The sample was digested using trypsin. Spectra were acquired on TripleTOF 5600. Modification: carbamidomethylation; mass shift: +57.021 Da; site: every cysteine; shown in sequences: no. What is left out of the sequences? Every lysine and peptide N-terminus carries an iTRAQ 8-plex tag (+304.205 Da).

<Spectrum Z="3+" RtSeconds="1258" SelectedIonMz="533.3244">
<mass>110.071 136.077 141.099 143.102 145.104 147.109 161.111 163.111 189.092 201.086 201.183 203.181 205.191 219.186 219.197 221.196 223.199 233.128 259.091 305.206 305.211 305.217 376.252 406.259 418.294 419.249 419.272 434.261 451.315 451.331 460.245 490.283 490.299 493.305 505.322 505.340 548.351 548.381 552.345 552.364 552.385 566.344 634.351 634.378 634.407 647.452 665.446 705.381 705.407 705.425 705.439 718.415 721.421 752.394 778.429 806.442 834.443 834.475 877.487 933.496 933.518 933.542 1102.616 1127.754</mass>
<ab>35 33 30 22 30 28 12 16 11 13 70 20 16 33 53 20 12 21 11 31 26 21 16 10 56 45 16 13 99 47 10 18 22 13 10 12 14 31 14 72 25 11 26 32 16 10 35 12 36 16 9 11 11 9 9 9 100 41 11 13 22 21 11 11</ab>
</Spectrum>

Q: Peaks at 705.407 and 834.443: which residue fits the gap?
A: Gap 129.036: glutamate (E), residue mass 129.043.

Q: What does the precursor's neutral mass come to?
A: 1596.951 Da, i.e. (m/z − 1.00728) × 3.

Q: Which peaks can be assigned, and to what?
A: 305.21 is intact tag; 418.29 is b1; 451.32 is y1; 505.32 is b2; 552.36 is y2; 634.38 is b3; 665.45 is y3; 705.41 is b4; 834.44 is b5; 933.52 is b6

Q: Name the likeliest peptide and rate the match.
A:
  LSEAEVLTK [secure, 99%]

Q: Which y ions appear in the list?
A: y1, y2 and y3.

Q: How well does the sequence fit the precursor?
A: The m/z calculates to 533.3255, so the error is -2.1 ppm.